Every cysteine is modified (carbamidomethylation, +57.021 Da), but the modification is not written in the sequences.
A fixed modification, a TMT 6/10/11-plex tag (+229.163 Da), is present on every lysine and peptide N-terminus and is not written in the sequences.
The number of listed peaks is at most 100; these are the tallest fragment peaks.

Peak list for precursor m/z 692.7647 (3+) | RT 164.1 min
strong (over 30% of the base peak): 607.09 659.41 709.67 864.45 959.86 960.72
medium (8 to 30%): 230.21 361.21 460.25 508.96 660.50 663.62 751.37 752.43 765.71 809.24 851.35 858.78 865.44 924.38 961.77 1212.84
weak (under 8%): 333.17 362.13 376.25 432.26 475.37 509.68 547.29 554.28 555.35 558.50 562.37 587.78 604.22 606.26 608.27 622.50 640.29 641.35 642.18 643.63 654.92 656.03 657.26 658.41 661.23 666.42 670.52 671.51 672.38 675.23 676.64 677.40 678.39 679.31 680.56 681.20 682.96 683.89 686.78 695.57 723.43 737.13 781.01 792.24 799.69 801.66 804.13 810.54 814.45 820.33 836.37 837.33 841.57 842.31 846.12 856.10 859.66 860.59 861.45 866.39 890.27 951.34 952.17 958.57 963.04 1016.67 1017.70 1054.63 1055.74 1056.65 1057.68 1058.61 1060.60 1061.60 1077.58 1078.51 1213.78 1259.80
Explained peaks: a1 (333.17), b1 (361.21), b1 iso1 (362.13), y1 (376.25), a2 (432.26), b2 (460.25), y2 (475.37), y5(2+) (508.96), b3 (547.29), y6(2+) (558.50), y3 (562.37), b4 (604.22), y7(2+) (607.09), y4 (659.41), y4 iso1 (660.50), y8(2+) (663.62), b9(2+) (709.67), y9(2+) (737.13), b5 (751.37), b5 iso1 (752.43), y10(2+) (765.71), b11(2+) (801.66), y11(2+) (809.24), b12(2+) (851.35), y12(2+) (858.78), b6 (864.45), b6 iso1 (865.44), y5 (1016.67), y5 iso1 (1017.70), b8 (1060.60), b8 iso1 (1061.60), y7 (1212.84), y7 iso1 (1213.78)
Likeliest peptide: MVSGFIPVKPSVK
Probability: 99%
Runners-up: none
Modifications: only the fixed ones
Elemental formula: C89[13C]12H169N18[15N]3O22S
Monoisotopic mass: 2075.2785 Da
Mass error: -3.0 ppm
Matched intensity: 62%
Cleavages seen: 12 of 12
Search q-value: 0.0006
Observed mass: 2075.272 Da
Order taken from the database: none

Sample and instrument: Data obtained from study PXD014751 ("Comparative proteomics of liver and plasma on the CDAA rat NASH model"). Species of origin: Rattus norvegicus. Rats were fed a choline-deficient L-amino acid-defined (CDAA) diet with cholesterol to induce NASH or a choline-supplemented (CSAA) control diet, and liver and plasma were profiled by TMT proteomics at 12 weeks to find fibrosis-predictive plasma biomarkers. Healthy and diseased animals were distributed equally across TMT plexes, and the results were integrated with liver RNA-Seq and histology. Conditions of this sample: strain: Han Wistar (RjHan:WI); time: 12 weeks on diet; diet: CDAA and CSAA animals mixed in one TMT plex. Digestion of the proteins employed trypsin. These are CID spectra acquired on Orbitrap Fusion Lumos. Fragment m/z values are accurate only to about 0.5.